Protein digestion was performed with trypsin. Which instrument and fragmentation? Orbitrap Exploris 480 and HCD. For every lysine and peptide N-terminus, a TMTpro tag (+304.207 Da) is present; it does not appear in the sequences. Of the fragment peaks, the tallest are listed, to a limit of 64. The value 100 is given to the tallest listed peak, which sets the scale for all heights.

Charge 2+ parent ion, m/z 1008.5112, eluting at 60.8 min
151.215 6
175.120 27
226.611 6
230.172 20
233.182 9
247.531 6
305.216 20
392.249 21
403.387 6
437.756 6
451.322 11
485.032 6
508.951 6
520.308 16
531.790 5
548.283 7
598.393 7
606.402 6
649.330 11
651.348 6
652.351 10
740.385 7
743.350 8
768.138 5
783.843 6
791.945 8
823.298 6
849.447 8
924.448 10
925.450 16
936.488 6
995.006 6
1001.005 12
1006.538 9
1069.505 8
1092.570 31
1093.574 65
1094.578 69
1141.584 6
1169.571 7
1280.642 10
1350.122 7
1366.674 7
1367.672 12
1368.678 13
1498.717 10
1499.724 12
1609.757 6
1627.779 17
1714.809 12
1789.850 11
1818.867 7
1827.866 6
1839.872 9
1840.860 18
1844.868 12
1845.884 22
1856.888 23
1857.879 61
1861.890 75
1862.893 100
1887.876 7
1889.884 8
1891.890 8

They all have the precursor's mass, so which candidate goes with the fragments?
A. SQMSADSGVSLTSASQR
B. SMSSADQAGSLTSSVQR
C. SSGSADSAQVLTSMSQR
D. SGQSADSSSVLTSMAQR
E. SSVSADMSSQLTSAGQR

SQMSADSGVSLTSASQR, candidate A. b and y ions with a match: 9 for A, 2 for B, 2 for C, 2 for D and 4 for E.

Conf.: secure
Annotated peaks:
| m/z | ion |
|---|---|
| 175.120 | y1 |
| 548.283 | y5 |
| 649.330 | y6 |
| 849.447 | y8 |
| 1092.570 | y11 |
| 392.249 | b1 |
| 520.308 | b2 |
| 651.348 | b3 |
| 924.448 | b6 |
| 305.216 | cleaved tag |